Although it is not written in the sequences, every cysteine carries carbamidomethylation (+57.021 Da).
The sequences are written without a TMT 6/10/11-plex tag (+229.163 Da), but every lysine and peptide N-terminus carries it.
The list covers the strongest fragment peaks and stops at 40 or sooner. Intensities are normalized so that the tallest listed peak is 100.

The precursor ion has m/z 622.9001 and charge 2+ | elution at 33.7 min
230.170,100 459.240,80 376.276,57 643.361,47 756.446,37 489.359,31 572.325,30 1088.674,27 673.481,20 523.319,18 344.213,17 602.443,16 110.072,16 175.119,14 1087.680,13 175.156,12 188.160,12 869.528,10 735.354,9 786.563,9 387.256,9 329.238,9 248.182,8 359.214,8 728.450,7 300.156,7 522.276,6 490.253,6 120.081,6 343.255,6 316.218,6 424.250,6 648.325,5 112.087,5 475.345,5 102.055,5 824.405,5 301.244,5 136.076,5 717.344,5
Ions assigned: 376.28 (y1 +K), 489.36 (y2 +I), 602.44 (y3 +L), 673.48 (y4 +A), 786.56 (y5 +I), 344.21 (b1 +N), 459.24 (b2 +D), 572.33 (b3 +I), 643.36 (b4 +A), 756.45 (b5 +L), 869.53 (b6 +I), 316.22 (a1), 728.45 (a5), 300.16 (int. DIA), 230.17 (intact tag)
Rank 1: NDIALIK
Match confidence: 98%
Modifications: only the fixed ones; Molecular formula: C51[13C]8H103N11[15N]2O15; Calculated mass: 1243.7906 Da; Precursor mass error: -3.9 ppm; Share of listed intensity explained: 68%; Backbone bonds with an ion: 6 of 6; Neutral mass: 1243.786 Da; Residues the ladder does not order: none

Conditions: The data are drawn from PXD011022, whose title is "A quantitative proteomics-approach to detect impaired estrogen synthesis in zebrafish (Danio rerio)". Source species: Danio rerio. Recorded for this sample: material: testis; time: 21 days exposure. The digestion used trypsin. Source instrument: Q Exactive.